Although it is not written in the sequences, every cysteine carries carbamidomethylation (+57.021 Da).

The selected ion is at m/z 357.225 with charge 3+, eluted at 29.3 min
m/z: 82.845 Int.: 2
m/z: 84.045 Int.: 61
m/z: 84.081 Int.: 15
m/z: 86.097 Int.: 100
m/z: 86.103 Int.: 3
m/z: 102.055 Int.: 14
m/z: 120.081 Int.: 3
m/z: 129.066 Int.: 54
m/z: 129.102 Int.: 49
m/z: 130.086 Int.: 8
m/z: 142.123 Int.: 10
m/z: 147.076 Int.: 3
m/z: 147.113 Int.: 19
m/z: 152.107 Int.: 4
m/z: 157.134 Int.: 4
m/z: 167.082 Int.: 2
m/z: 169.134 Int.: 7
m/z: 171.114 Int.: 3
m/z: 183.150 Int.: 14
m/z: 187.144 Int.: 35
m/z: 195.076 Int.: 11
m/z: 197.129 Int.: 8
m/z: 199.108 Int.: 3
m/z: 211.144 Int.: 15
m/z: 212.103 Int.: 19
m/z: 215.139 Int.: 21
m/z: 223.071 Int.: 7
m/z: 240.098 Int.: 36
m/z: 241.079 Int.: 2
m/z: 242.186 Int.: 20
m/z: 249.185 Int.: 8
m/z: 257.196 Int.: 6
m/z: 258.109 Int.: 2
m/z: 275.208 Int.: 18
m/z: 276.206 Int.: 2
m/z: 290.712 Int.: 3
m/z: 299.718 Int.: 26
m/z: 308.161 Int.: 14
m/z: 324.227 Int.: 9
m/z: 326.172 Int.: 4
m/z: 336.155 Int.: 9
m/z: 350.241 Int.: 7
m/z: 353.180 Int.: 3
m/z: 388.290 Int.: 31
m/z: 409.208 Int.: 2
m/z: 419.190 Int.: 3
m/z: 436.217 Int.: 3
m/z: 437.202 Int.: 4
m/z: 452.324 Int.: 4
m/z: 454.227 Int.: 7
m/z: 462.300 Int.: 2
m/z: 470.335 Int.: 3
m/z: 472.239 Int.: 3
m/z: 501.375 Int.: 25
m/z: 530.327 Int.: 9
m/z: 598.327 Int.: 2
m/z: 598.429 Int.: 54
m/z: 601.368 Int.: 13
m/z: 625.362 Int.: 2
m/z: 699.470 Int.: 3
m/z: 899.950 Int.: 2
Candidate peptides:
1. EQLTPLIKK	0.99
PTMs: none
Theoretical neutral mass: 1068.6543 Da
Cleavages seen: 7 of 8
Protein match: Apolipoprotein A-II (APOA2, P02652)
Protein positions: 70-78
Residues whose order the peaks leave open: E1-Q2
Peak labels: 86.097 [immonium L/I] | 84.045 [immonium E-H2O] | 598.429 [y5] | 129.102 [y1-H2O] | 240.098 [b2-H2O] | 187.144 [internal LT-CO] | 388.290 [y3] | 299.718 [y5²⁺] | 501.375 [y4] | 215.139 [internal LT] | 242.186 [internal IK] | 147.113 [y1] | 275.208 [y2] | 211.144 [internal PL] | 84.081 [immonium K-NH3] | 183.150 [internal PL-CO] | 102.055 [a1] | 324.227 [internal PLI] | 197.129 [internal LT-H2O] | 130.086 [y1-NH3] | 350.241 [y6²⁺] | 454.227 [b4-H2O] | 257.196 [y2-H2O] | 452.324 [internal PLIK] | 699.470 [y6] | 199.108 [internal TP] | 171.114 [internal TP-CO] | 353.180 [b3-H2O] | 472.239 [b4] | 241.079 [b2-NH3] | 258.109 [b2] | 462.300 [y8-NH3²⁺]

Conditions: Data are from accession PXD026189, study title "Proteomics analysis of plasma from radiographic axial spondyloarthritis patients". The sample comes from Homo sapiens. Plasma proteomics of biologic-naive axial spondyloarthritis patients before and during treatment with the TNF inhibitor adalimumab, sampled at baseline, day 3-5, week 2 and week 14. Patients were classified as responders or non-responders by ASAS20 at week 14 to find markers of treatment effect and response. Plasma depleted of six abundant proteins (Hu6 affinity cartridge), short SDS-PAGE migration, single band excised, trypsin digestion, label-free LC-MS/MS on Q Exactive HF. Experimental condition: material: depleted plasma; treatment: adalimumab; clinical group: axial spondyloarthritis, non-responder. The sample was digested using trypsin. The mass spectrometer was Q Exactive HF.